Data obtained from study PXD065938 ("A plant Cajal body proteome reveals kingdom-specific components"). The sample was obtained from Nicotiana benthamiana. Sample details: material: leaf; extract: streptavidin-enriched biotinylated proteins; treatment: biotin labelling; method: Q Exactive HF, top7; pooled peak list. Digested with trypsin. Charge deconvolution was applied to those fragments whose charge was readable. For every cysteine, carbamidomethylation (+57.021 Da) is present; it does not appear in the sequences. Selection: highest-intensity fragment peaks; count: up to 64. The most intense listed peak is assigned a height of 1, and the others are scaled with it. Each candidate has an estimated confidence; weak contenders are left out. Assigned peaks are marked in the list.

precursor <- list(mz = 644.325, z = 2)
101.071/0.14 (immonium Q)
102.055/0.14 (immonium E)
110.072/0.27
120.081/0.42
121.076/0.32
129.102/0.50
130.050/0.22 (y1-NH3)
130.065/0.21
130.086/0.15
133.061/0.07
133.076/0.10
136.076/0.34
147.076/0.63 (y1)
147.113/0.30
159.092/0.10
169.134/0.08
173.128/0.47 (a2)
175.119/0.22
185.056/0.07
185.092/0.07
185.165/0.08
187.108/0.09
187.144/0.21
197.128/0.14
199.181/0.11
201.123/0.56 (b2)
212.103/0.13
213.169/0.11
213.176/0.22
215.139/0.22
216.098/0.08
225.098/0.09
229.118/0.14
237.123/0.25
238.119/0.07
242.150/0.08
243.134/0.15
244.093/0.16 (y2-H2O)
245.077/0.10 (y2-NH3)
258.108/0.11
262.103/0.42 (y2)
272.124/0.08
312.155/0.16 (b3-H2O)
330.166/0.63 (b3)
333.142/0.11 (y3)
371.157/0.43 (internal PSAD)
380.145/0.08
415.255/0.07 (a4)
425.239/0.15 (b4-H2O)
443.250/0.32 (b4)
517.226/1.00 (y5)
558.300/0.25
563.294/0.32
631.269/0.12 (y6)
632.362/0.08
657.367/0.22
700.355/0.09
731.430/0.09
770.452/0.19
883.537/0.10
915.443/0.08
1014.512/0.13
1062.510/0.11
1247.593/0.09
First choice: SLELLTNPSADQ
How sure: 99%
Calculated monoisotopic mass: 1286.6354 Da; Matched intensity: 44%; Backbone bonds with an ion: 8 of 11; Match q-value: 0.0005